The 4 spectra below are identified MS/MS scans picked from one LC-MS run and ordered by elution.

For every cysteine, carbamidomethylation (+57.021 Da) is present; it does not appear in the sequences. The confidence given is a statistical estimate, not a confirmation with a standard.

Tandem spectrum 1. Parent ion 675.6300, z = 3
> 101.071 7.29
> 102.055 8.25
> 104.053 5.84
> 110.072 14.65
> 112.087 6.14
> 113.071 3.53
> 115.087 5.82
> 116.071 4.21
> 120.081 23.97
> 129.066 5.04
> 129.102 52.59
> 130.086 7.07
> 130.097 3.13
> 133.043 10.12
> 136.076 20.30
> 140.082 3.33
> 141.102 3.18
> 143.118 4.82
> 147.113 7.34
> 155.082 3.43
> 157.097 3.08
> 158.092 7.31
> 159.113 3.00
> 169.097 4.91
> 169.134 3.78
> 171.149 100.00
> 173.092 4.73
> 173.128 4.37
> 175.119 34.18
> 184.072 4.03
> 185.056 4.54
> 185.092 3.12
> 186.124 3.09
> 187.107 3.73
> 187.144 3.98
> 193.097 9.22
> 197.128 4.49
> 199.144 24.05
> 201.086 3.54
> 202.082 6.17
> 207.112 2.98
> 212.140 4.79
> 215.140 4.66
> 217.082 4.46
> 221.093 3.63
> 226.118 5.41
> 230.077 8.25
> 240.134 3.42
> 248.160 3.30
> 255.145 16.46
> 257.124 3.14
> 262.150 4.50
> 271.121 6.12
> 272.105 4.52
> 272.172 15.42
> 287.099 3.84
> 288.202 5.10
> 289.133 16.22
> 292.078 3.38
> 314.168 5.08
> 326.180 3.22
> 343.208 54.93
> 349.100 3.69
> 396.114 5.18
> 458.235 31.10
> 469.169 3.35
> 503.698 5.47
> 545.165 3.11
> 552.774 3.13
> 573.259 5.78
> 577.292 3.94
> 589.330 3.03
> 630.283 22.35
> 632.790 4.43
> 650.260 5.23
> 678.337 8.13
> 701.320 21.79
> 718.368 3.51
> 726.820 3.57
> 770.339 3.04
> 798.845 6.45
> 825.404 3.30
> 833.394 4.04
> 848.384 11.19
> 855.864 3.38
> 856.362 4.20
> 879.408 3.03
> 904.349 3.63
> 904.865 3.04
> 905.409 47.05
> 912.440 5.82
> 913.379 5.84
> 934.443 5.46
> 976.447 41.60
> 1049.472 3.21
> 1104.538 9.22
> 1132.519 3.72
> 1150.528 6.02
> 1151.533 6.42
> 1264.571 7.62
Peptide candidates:
1. VVDN[Deamidated]GSGMCKAGFAGDDAPR [98%]
Interpreted peaks: 175.119 = y1, 272.172 = y2, 343.208 = y3, 458.235 = y4, 701.320 = y7, 848.384 = y8, 905.409 = y9, 976.447 = y10, 1104.538 = y11, 552.774 = y11 2+, 1264.571 = y12, 632.790 = y12 2+, 770.339 = y15 2+, 798.845 = y16 2+, 856.362 = y17 2+, 199.144 = b2, 314.168 = b3, 726.820 = b15 2+, 158.092 = y1-NH3, 255.145 = y2-NH3, 326.180 = y3-NH3, 904.865 = y18-H2O 2+, 171.149 = a2, 101.071 = int(AG-CO), 129.066 = int(AG), 141.102 = int(AP-CO), 169.097 = int(AP), 184.072 = int(GSG-H2O), 202.082 = int(GSG), 289.133 = int(CK), 292.078 = int(MC), 349.100 = int(GMC), 104.053 = imm. M, 112.087 = imm. R-NH3, 120.081 = imm. F, 133.043 = imm. C(cam)

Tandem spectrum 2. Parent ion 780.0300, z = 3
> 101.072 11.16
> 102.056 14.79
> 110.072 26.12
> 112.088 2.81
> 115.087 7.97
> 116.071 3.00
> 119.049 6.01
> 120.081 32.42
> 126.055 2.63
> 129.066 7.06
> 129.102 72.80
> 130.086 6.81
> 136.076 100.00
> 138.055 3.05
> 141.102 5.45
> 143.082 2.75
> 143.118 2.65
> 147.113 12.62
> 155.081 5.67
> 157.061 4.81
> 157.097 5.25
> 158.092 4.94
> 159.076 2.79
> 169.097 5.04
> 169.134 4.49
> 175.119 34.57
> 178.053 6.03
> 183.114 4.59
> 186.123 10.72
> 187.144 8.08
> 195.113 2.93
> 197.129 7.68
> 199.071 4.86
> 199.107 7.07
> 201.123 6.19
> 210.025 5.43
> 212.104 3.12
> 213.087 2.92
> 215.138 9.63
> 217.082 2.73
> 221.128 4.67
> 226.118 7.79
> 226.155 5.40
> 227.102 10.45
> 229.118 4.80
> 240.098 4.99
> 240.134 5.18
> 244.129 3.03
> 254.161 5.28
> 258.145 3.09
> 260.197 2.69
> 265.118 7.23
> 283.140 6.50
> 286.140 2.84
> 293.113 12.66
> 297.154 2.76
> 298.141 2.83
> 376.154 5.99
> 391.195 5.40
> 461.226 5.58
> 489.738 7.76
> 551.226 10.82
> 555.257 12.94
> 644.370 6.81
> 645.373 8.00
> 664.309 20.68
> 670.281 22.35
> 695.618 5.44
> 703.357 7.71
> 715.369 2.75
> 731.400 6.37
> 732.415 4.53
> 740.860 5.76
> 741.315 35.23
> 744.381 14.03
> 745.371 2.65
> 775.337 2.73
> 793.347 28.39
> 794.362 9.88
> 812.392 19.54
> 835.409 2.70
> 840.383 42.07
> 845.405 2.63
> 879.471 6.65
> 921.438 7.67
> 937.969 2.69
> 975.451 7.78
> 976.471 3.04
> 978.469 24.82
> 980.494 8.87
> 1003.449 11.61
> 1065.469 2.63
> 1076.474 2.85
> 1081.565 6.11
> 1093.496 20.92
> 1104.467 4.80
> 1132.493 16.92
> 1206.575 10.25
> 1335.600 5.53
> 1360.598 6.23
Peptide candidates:
1. PRDADDAVYELDGKELCSER [90%]
Interpreted peaks: 175.119 = y1, 391.195 = y3, 551.226 = y4, 664.309 = y5, 793.347 = y6, 921.438 = y7, 461.226 = y7 2+, 978.469 = y8, 489.738 = y8 2+, 1093.496 = y9, 1206.575 = y10, 254.161 = b2, 555.257 = b5, 670.281 = b6, 741.315 = b7, 840.383 = b8, 1003.449 = b9, 1132.493 = b10, 1360.598 = b12, 158.092 = y1-NH3, 775.337 = y6-H2O, 1076.474 = y9-NH3, 212.104 = b4-NH3 2+, 812.392 = a8, 975.451 = a9, 186.123 = int(GK), 199.071 = int(SE-H2O), 201.123 = int(LD-CO), 217.082 = int(SE), 229.118 = int(LD), 240.134 = int(KE-H2O), 258.145 = int(KE), 265.118 = int(YE-CO), 286.140 = int(DAV), 293.113 = int(YE), 102.056 = imm. E, 112.088 = imm. R-NH3, 136.076 = imm. Y

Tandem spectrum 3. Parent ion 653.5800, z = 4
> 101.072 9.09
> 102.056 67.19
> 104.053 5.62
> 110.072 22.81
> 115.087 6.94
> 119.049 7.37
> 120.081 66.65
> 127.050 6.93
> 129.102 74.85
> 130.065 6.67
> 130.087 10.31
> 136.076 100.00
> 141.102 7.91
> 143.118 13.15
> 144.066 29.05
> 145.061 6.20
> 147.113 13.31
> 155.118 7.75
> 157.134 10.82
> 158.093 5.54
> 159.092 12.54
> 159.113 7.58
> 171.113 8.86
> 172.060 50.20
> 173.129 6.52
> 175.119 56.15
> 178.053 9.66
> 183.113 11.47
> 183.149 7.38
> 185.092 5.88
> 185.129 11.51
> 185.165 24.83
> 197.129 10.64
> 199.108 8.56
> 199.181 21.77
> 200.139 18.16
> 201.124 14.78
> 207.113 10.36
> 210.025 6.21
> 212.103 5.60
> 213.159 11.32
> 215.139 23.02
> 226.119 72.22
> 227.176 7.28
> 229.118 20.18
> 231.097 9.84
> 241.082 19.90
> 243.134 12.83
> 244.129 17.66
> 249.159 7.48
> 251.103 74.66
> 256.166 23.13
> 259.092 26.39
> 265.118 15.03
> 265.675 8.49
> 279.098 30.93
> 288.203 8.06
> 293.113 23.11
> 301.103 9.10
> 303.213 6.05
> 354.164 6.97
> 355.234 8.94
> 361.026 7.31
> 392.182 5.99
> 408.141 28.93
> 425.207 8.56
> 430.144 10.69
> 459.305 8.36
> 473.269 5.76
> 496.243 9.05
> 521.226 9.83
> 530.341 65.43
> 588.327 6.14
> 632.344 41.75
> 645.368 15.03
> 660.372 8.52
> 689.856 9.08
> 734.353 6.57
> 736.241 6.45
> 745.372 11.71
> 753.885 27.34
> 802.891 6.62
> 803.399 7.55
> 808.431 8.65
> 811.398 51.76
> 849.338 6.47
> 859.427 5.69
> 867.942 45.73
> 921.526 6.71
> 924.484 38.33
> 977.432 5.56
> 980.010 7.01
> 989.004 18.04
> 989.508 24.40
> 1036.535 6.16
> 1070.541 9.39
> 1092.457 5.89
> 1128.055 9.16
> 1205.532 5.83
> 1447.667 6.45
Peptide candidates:
1. GSVIDYELIDQDARDLYDAGVKR [99%]
Interpreted peaks: 175.119 = y1, 303.213 = y2, 459.305 = y4, 530.341 = y5, 265.675 = y5 2+, 645.368 = y6, 808.431 = y7, 921.526 = y8, 1036.535 = y9, 632.344 = y11 2+, 689.856 = y12 2+, 753.885 = y13 2+, 811.398 = y14 2+, 867.942 = y15 2+, 924.484 = y16 2+, 989.004 = y17 2+, 1070.541 = y18 2+, 1128.055 = y19 2+, 145.061 = b2, 244.129 = b3, 158.093 = y1-NH3, 745.372 = y13-NH3 2+, 802.891 = y14-NH3 2+, 980.010 = y17-H2O 2+, 127.050 = b2-H2O, 226.119 = b3-H2O, 859.427 = b8-H2O, 392.182 = int(IDY), 408.141 = int(DYE), 521.226 = int(IDYE), 101.072 = imm. Q, 102.056 = imm. E, 136.076 = imm. Y, 803.399 = y14-NH3 2+ isotope, 989.508 = y17 2+ isotope

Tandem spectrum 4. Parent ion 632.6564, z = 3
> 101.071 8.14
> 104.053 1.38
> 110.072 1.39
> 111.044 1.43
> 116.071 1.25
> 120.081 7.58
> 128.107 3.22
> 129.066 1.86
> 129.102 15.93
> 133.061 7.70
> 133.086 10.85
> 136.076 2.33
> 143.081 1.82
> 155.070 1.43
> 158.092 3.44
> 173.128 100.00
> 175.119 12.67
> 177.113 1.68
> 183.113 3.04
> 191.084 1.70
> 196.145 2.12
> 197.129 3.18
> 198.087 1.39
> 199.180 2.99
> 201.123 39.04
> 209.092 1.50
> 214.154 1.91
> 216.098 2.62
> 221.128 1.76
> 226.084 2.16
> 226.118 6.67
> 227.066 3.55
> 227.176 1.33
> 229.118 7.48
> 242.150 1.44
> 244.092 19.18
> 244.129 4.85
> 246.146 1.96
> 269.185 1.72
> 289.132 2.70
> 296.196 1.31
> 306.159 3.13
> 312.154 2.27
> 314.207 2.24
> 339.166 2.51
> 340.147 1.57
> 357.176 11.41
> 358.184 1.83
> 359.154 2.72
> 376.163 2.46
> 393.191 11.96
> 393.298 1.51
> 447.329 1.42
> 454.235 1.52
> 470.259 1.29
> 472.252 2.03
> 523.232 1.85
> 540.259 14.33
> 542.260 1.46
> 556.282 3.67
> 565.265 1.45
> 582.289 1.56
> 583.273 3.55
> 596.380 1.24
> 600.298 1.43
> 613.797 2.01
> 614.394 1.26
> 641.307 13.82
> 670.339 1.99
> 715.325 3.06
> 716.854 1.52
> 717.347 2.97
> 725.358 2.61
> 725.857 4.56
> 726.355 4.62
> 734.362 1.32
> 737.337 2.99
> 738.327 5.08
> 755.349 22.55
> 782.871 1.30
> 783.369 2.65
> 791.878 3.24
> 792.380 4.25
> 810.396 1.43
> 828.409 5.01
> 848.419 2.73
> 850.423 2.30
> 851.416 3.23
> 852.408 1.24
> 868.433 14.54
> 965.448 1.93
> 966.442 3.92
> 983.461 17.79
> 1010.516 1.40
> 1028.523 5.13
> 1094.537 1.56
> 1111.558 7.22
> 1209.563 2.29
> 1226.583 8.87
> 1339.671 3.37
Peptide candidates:
1. SLLDQLDKDINTFSMR [99%]
Interpreted peaks: 175.119 = y1, 306.159 = y2, 393.191 = y3, 540.259 = y4, 641.307 = y5, 755.349 = y6, 868.433 = y7, 983.461 = y8, 1111.558 = y9, 556.282 = y9 2+, 1226.583 = y10, 613.797 = y10 2+, 1339.671 = y11, 670.339 = y11 2+, 734.362 = y12 2+, 791.878 = y13 2+, 848.419 = y14 2+, 201.123 = b2, 314.207 = b3, 1028.523 = b9, 158.092 = y1-NH3, 289.132 = y2-NH3, 376.163 = y3-NH3, 523.232 = y4-NH3, 312.154 = y5-H2O 2+, 737.337 = y6-H2O, 738.327 = y6-NH3, 850.423 = y7-H2O, 965.448 = y8-H2O, 966.442 = y8-NH3, 1094.537 = y9-NH3, 1209.563 = y10-NH3, 725.358 = y12-H2O 2+, 725.857 = y12-NH3 2+, 782.871 = y13-H2O 2+, 783.369 = y13-NH3 2+, 183.113 = b2-H2O, 296.196 = b3-H2O, 1010.516 = b9-H2O, 173.128 = a2, 198.087 = int(NT-H2O), 199.180 = int(LL-CO), 214.154 = int(QL-CO), 216.098 = int(NT), 227.176 = int(LL), 229.118 = int(LD), 242.150 = int(QL), 244.092 = int(DQ), 244.129 = int(DK), 357.176 = int(LDQ), 359.154 = int(DKD), 470.259 = int(LLDQ), 101.071 = imm. Q, 104.053 = imm. M, 120.081 = imm. F, 726.355 = y12-NH3 2+ isotope, 792.380 = y13 2+ isotope

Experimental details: The sample material stems from Homo sapiens. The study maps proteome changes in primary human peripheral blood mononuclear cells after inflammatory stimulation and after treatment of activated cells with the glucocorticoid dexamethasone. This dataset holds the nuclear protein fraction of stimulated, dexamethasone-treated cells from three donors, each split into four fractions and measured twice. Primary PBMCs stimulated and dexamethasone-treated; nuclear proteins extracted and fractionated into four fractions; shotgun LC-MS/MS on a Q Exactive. Conditions of this sample: material: peripheral blood mononuclear cells; treatment: inflammatory stimulation plus dexamethasone; extract: nuclear proteins; method: Q Exactive LC-MS/MS. Precursors were fragmented using HCD.